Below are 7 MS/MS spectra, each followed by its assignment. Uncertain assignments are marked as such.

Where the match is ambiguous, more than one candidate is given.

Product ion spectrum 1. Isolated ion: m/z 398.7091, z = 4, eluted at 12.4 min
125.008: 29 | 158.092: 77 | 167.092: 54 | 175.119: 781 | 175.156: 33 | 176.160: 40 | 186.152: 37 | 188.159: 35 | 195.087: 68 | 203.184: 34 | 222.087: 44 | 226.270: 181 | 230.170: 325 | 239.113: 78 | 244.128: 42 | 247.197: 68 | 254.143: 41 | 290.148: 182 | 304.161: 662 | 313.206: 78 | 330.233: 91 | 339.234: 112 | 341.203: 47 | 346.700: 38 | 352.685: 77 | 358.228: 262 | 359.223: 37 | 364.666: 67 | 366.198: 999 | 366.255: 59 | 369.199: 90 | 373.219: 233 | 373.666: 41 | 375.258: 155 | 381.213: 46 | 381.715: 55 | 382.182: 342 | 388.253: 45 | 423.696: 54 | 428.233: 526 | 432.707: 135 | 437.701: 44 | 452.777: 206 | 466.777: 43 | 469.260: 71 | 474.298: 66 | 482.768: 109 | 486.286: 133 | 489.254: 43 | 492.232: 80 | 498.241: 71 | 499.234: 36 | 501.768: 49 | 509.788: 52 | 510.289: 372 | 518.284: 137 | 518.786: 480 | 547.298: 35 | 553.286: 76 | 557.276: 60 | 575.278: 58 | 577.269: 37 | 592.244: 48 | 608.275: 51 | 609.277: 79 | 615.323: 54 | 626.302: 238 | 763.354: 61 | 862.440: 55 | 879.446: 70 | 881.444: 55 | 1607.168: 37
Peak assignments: 175.119 is y1 | 369.199 is y2 | 498.241 is y3 | 626.302 is y4 | 763.354 is y5 | 382.182 is y5²⁺ | 432.707 is y6²⁺ | 489.254 is y7²⁺ | 358.228 is b1 | 486.286 is b2 | 615.323 is b3 | 158.092 is y1-NH3 | 609.277 is y4-NH3 | 373.666 is y5-NH3²⁺ | 423.696 is y6-H2O²⁺ | 469.260 is b2-NH3 | 330.233 is a1 | 230.170 is cleaved tag
Call: [TMT6plex]-QQELTHQEH[Carbamidomethyl]R
P(correct): 75%
Alternatives: anything else (25%)
Neutral mass: 1590.807 Da

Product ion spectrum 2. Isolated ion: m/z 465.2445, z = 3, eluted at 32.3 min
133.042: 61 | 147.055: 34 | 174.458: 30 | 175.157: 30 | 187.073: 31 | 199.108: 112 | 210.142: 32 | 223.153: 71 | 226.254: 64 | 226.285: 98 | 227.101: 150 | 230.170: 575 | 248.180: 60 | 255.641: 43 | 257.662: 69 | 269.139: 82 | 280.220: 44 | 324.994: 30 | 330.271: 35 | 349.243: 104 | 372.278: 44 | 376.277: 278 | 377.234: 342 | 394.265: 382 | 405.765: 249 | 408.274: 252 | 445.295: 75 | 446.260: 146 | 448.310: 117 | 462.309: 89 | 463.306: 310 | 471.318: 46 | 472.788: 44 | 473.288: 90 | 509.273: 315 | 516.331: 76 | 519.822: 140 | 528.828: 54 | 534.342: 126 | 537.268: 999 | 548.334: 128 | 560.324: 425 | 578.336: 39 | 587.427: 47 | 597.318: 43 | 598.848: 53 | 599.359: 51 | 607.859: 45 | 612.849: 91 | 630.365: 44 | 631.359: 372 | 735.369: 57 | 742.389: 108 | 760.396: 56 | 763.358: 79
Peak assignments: no ion series assigned
Call: no confident match
Neutral mass: 1392.712 Da

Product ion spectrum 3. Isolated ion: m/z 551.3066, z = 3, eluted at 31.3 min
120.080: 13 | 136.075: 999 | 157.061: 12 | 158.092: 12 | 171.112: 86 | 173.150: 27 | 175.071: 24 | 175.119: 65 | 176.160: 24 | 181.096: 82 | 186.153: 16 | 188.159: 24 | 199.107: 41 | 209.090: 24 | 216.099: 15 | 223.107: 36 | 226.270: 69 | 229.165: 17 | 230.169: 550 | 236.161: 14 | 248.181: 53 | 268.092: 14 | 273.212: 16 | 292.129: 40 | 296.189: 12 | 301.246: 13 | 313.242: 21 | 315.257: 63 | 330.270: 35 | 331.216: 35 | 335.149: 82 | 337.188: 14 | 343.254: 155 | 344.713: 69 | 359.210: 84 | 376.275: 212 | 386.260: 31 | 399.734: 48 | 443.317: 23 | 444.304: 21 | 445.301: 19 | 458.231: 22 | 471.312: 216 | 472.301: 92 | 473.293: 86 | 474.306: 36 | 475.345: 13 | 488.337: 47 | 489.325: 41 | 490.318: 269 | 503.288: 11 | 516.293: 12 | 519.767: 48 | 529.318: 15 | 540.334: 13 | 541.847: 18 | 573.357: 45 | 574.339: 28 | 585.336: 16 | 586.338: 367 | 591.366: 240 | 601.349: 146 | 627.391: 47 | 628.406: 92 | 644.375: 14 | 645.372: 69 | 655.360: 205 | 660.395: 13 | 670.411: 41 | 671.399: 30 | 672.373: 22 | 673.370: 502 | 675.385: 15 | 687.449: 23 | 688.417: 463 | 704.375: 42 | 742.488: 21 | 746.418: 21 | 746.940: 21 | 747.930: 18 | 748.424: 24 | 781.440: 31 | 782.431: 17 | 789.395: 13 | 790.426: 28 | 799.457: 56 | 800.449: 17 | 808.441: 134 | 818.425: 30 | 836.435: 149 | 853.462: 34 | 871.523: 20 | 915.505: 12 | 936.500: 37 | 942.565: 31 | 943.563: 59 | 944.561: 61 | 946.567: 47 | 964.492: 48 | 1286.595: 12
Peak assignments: 376.275 is y1 | 490.318 is y2 | 591.366 is y3 | 296.189 is y3²⁺ | 688.417 is y4 | 344.713 is y4²⁺ | 343.254 is b1 | 471.312 is b2 | 586.338 is b3 | 673.370 is b4 | 836.435 is b5 | 964.492 is b6 | 473.293 is y2-NH3 | 573.357 is y3-H2O | 574.339 is y3-NH3 | 670.411 is y4-H2O | 799.457 is y5-NH3 | 399.734 is y5-H2O²⁺ | 655.360 is b4-H2O | 818.425 is b5-H2O | 315.257 is a1 | 443.317 is a2 | 645.372 is a4 | 808.441 is a5 | 936.500 is a6 | 171.112 is internal-PT-CO | 181.096 is internal-PT-H2O | 199.107 is internal-PT | 216.099 is internal-TN | 292.129 is internal-YQ | 136.075 is Imm-Y | 230.169 is cleaved tag
Call: [TMT6plex]-LQN[Deamidated]SYQPTNK[TMT6plex]
P(correct): 99%
Mods: a TMT 6/10/11-plex tag on the N-terminus, deamidation on N3 and a TMT 6/10/11-plex tag on K10; Molecular formula: C67[13C]8H120N16[15N]2O23; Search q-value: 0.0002; Neutral mass: 1650.898 Da

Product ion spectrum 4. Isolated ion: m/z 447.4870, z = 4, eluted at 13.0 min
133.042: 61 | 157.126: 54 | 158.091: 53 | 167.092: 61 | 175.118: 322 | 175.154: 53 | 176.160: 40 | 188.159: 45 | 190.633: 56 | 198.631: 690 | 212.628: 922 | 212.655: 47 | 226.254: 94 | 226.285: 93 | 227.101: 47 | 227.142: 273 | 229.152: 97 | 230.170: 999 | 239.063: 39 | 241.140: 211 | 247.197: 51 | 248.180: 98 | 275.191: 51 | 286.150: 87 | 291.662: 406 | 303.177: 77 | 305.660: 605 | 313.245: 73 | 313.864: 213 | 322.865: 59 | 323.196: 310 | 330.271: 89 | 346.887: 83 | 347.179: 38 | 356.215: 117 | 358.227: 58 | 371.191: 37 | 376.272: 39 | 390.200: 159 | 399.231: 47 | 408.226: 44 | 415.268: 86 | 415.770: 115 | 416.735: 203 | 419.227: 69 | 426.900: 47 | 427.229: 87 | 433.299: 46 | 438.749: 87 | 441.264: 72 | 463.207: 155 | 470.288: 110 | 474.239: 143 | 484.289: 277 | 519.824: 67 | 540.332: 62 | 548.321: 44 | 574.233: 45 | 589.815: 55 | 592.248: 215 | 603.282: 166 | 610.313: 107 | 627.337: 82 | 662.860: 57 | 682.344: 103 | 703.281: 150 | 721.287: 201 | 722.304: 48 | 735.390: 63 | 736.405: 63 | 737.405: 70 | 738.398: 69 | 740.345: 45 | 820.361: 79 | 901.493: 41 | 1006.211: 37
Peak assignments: 175.118 is y1 | 303.177 is y2 | 463.207 is y3 | 592.248 is y4 | 721.287 is y5 | 820.361 is y6 | 682.344 is y9²⁺ | 212.628 is b1²⁺ | 241.140 is b2²⁺ | 610.313 is b3 | 305.660 is b3²⁺ | 484.289 is b4²⁺ | 323.196 is b4³⁺ | 356.215 is b5³⁺ | 399.231 is b6³⁺ | 662.860 is b7²⁺ | 158.091 is y1-NH3 | 286.150 is y2-NH3 | 574.233 is y4-H2O | 703.281 is y5-H2O | 133.042 is Imm-C(cam) | 230.170 is cleaved tag
Call: [TMT6plex]-H[Carbamidomethyl]GEK[TMT6plex]VEEC[Carbamidomethyl]QR
P(correct): 75%
Alternatives: anything else (25%)
Neutral mass: 1785.919 Da

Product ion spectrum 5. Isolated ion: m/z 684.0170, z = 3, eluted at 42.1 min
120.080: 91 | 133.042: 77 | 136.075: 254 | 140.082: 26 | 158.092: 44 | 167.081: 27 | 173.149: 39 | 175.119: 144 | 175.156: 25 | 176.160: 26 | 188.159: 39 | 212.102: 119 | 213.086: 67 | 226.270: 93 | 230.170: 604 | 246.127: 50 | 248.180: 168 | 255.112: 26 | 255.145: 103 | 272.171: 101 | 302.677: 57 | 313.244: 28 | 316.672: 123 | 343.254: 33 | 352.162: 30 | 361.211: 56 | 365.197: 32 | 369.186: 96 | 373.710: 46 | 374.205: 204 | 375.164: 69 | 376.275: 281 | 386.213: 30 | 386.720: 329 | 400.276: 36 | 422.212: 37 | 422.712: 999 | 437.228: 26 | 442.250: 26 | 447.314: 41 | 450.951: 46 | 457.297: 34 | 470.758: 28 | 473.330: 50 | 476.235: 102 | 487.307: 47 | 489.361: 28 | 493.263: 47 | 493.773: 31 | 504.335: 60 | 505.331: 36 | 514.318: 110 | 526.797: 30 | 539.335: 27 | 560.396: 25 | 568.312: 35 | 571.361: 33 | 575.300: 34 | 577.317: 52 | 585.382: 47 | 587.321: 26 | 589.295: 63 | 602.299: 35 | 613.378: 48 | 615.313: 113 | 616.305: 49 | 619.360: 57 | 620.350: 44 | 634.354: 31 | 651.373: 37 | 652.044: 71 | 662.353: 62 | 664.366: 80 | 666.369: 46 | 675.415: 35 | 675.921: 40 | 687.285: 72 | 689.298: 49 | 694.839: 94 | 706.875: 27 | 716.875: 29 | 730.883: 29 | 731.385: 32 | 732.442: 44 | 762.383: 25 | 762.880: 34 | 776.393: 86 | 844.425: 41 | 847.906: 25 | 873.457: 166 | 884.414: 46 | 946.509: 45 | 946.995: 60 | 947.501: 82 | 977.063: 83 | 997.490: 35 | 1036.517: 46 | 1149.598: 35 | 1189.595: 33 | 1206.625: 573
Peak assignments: 175.119 is y1 | 272.171 is y2 | 386.213 is y3 | 662.353 is y5 | 776.393 is y6 | 873.457 is y7 | 437.228 is y7²⁺ | 1036.517 is y8 | 1149.598 is y9 | 575.300 is y9²⁺ | 1206.625 is y10 | 361.211 is b1 | 476.235 is b2 | 316.672 is b3²⁺ | 365.197 is b4²⁺ | 844.425 is b5 | 422.712 is b5²⁺ | 589.295 is b8²⁺ | 694.839 is b10²⁺ | 158.092 is y1-NH3 | 255.145 is y2-NH3 | 369.186 is y3-NH3 | 1189.595 is y10-NH3 | 615.313 is b3-NH3 | 884.414 is b6-NH3 | 997.490 is b7-NH3 | 212.102 is internal-PN | 213.086 is internal-PN[Deamidated] | 374.205 is internal-LYP | 375.164 is internal-YPN | 136.075 is Imm-Y | 230.170 is cleaved tag
Call: [TMT6plex]-MDRPN[Deamidated]GLYPNYLNPR
P(correct): 99%
Mods: a TMT 6/10/11-plex tag on the N-terminus and deamidation on N5; Molecular formula: C88[13C]4H141N24[15N]O26S; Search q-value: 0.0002; Neutral mass: 2049.029 Da

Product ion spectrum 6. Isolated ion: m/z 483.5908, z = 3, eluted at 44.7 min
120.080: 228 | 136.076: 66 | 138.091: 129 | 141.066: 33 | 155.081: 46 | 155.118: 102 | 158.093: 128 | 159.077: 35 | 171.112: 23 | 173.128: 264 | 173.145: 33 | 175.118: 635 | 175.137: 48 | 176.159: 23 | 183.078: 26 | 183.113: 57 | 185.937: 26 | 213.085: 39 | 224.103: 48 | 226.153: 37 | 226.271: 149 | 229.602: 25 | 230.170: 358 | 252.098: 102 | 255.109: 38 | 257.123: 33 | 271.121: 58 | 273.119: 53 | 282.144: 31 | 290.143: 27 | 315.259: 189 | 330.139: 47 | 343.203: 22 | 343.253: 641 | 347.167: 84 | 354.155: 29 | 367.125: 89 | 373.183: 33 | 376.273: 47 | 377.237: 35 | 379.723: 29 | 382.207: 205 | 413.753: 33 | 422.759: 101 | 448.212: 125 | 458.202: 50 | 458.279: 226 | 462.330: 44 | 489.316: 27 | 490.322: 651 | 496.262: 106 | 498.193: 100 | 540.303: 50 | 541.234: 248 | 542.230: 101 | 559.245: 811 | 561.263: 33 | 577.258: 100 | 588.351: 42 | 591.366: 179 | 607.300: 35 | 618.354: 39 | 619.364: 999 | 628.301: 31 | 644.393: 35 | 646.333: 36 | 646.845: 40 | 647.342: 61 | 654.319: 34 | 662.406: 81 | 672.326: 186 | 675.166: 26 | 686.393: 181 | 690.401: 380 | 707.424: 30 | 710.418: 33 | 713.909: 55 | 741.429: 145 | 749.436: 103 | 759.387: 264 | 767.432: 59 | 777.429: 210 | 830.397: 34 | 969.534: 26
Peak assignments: 175.118 is y1 | 290.143 is y2 | 347.167 is y3 | 448.212 is y4 | 559.245 is y5 | 672.326 is y6 | 830.397 is y8 | 343.253 is b1 | 490.322 is b2 | 619.364 is b3 | 690.401 is b4 | 777.429 is b5 | 158.093 is y1-NH3 | 273.119 is y2-NH3 | 330.139 is y3-NH3 | 541.234 is y5-H2O | 271.121 is y5-H2O²⁺ | 654.319 is y6-H2O | 315.259 is a1 | 462.330 is a2 | 591.366 is a3 | 662.406 is a4 | 749.436 is a5 | 141.066 is internal-AS-H2O | 159.077 is internal-AS | 213.085 is internal-E[Dehydrated]T | 120.080 is Imm-F | 230.170 is cleaved tag
Call: [TMT6plex]-LFEASIE[Dehydrated]TGDR
P(correct): 85%
Alternatives: anything else (15%)
Mods: a TMT 6/10/11-plex tag on the N-terminus and dehydration on E7; Molecular formula: C61[13C]4H102N15[15N]O21; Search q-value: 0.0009; Neutral mass: 1447.751 Da

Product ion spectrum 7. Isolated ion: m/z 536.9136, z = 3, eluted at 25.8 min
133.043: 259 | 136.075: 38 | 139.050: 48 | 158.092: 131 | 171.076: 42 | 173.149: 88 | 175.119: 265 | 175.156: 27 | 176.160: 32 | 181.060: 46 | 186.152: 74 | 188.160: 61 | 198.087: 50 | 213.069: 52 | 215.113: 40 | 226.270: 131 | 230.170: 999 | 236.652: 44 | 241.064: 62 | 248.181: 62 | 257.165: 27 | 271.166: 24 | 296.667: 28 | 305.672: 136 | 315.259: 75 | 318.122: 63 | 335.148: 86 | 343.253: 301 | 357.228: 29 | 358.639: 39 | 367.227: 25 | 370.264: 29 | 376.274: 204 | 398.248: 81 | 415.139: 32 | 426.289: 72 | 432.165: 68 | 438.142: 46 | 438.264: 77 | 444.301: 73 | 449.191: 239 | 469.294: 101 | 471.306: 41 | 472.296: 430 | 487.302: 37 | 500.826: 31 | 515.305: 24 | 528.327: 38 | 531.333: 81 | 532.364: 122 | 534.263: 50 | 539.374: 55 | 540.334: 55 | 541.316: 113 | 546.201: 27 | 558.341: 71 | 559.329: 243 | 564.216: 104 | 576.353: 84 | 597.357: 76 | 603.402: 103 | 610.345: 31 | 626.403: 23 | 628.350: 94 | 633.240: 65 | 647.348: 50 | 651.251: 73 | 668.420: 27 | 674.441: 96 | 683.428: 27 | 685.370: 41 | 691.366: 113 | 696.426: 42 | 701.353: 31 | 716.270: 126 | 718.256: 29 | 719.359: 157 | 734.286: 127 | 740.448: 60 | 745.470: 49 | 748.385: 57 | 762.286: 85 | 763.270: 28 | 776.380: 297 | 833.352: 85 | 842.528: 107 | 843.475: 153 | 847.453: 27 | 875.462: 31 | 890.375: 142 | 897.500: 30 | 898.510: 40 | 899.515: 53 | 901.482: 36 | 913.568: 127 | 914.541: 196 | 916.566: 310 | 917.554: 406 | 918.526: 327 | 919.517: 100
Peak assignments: 175.119 is y1 | 335.148 is y2 | 449.191 is y3 | 564.216 is y4 | 651.251 is y5 | 734.286 is y6 | 833.352 is y7 | 890.375 is y8 | 343.253 is b1 | 472.296 is b2 | 559.329 is b3 | 719.359 is b4 | 776.380 is b5 | 158.092 is y1-NH3 | 318.122 is y2-NH3 | 432.165 is y3-NH3 | 546.201 is y4-H2O | 633.240 is y5-H2O | 716.270 is y6-H2O | 358.639 is y6-H2O²⁺ | 541.316 is b3-H2O | 701.353 is b4-H2O | 315.259 is a1 | 444.301 is a2 | 531.333 is a3 | 691.366 is a4 | 748.385 is a5 | 133.043 is Imm-C(cam) | 230.170 is cleaved tag
Call: [TMT6plex]-LESC[Carbamidomethyl]GVT[Dehydrated]SDNC[Carbamidomethyl]R
P(correct): 75%
Alternatives: [TMT6plex]-LESC[Carbamidomethyl]GVTS[Dehydrated]DNC[Carbamidomethyl]R (15%)
Neutral mass: 1607.719 Da

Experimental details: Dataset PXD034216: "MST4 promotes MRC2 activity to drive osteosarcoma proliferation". The specimen is from Homo sapiens. Recorded for this sample: strain: SaOS-2; material: osteosarcoma cells; tmt mix: MST4 overexpression and empty vector control, three replicates each. Digestion of the proteins employed trypsin. The spectra come from Orbitrap Fusion, and fragmentation was by HCD.